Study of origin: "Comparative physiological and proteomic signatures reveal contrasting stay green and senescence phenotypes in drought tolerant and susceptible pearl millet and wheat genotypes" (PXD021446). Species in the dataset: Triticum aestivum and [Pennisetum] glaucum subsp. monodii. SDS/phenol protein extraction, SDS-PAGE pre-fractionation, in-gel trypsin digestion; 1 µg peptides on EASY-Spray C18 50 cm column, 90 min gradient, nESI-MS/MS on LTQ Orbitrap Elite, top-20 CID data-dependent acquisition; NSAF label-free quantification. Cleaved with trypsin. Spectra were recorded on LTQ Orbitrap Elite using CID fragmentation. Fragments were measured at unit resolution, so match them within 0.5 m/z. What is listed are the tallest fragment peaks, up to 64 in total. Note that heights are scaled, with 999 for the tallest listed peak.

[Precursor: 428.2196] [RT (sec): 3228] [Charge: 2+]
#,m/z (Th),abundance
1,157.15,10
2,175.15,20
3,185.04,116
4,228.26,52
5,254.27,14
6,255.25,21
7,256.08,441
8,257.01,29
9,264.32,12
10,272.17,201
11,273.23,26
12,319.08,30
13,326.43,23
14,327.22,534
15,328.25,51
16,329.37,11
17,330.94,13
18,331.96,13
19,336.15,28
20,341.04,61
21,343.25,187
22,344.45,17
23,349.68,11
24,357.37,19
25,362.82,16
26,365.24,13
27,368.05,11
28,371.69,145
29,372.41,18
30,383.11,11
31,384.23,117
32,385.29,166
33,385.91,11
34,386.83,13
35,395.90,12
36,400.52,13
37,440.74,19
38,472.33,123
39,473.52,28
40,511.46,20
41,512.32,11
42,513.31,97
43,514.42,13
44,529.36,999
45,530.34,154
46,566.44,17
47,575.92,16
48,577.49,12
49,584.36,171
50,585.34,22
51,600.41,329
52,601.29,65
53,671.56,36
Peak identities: 272.17 -> y2, 343.25 -> y3, 472.33 -> y4, 529.36 -> y5, 600.41 -> y6, 336.15 -> y7++, 371.69 -> y8++, 185.04 -> b2, 256.08 -> b3, 327.22 -> b4, 384.23 -> b5, 513.31 -> b6, 584.36 -> b7, 255.25 -> y2-NH3, 228.26 -> a3, 473.52 -> y4 isotope, 514.42 -> b6 isotope, 530.34 -> y5 isotope, 585.34 -> b7 isotope, 601.29 -> y6 isotope
Interpretation: [Acetyl]-AAAAGEAPR 99%
Mods: acetylation on the N-terminus; Chemical formula: C35H58N12O13; Theoretical neutral mass: 854.4246 Da; Error: +0.0 ppm; Share of listed intensity explained: 83%; Bond coverage: 7 of 8; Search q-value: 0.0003; Stretches of unproven order: P8-R9